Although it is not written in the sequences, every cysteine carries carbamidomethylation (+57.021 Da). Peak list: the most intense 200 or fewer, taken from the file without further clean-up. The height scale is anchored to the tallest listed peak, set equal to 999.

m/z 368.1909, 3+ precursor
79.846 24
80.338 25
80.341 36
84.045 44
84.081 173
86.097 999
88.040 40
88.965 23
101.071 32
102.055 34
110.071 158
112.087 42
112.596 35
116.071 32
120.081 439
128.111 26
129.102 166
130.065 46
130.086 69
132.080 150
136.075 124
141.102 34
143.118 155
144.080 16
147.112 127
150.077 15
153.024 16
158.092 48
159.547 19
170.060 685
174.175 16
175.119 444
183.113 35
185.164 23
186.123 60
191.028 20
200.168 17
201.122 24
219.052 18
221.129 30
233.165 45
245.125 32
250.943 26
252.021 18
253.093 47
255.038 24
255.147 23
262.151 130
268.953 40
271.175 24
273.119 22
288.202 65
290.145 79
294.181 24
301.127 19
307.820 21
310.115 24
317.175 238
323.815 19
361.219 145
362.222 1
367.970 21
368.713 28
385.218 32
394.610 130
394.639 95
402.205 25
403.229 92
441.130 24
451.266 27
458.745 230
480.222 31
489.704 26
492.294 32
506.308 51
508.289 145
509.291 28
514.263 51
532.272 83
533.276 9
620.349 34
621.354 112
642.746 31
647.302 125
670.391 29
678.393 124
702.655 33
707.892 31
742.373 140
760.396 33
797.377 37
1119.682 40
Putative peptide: WLRDELDR 99%
Monoisotopic mass: 1101.5567 Da; Mass error: -5.3 ppm; Matched intensity: 32%; Cleavages seen: 7 of 7; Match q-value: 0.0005; Species: Schistosoma mansoni
Matched peaks: y1 +R 175.12, y2 +D 290.15, y3 +L 403.23, y4 +E 532.27, y5 +D 647.30, y6^2 +R 402.21, y7^2 +L 458.75, y1-NH3 158.09, y2-NH3 273.12, y3-H2O 385.22, y4-H2O 514.26, E-H2O immonium 84.05, L/I immonium 86.10, D immonium 88.04, E immonium 102.06, R-NH3 immonium 112.09, y4 13C 533.28

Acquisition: This one is from Schistosoma mansoni. Sample conditions: material: esophageal fragment of adult worm; time: adult, 45 days after mouse infection. Protein cleavage by trypsin. Recorded on Q Exactive HF.